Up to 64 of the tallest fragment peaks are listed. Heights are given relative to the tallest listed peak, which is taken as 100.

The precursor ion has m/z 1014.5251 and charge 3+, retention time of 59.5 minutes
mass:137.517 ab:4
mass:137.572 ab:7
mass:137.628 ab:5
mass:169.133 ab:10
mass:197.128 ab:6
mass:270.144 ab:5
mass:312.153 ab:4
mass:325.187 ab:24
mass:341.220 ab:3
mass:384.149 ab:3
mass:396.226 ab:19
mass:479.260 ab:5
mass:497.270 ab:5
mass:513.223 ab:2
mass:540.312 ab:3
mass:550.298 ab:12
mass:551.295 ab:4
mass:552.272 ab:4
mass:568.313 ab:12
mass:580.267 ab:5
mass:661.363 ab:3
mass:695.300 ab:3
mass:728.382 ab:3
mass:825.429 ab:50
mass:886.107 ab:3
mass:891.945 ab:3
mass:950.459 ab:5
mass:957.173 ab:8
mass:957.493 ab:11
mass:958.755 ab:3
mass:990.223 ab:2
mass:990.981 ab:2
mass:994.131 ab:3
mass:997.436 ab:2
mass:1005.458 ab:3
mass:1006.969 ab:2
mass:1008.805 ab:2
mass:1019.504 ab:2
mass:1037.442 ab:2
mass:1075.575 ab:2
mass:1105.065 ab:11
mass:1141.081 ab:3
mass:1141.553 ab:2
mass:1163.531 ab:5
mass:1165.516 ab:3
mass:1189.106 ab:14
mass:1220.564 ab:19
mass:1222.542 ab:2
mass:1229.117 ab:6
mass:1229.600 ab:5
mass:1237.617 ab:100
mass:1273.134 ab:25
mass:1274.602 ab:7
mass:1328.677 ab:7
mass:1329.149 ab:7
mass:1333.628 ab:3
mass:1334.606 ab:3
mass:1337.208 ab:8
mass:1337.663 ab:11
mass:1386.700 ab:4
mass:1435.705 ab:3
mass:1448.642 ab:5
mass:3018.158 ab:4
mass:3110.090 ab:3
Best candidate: TAPVQAPPAPVTETPEPAMPSGVYRPPGAR
Match confidence: 90%
PTMs: none | Formula: C135H213N37O41S | Theoretical neutral mass: 3040.5440 Da | Intensity explained: 53% | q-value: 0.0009 | Protein match: Carnitine deficiency-associated gene expressed in ventricle 3 (Cdv3, A0A087WRM0) | Residues: 87-116 | Taxon: Mus musculus | Observed mass: 3040.553 Da | Order not fixed by the main ion series: T1-P3, V4-Q5, P8-A9, P10-E13, T14-E16, P17-R25, P26-R30
What each peak is:
728.382  y14(2+)
891.945  y17(2+)
1105.065  y21(2+)
1189.106  y23(2+)
1237.617  y24(2+)
1386.700  y27(2+)
270.144  b3
497.270  b5
568.313  b6
1273.134  b25(2+)
1229.117  y24-NH3(2+)
1328.677  y26-NH3(2+)
479.260  b5-H2O
550.298  b6-H2O
540.312  a6
169.133  int. PV-CO
197.128  int. PV
325.187  int. PVQ
396.226  int. APVQ

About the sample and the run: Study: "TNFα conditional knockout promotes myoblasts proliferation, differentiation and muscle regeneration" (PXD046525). Derived from Mus musculus. The sample: material: primary myoblasts; genotype: floxed control (Tnf flox); time: 2 days differentiation; extract: nuclear protein fraction. Protease used: trypsin. Acquisition details: instrument Orbitrap Exploris 480, fragmentation HCD.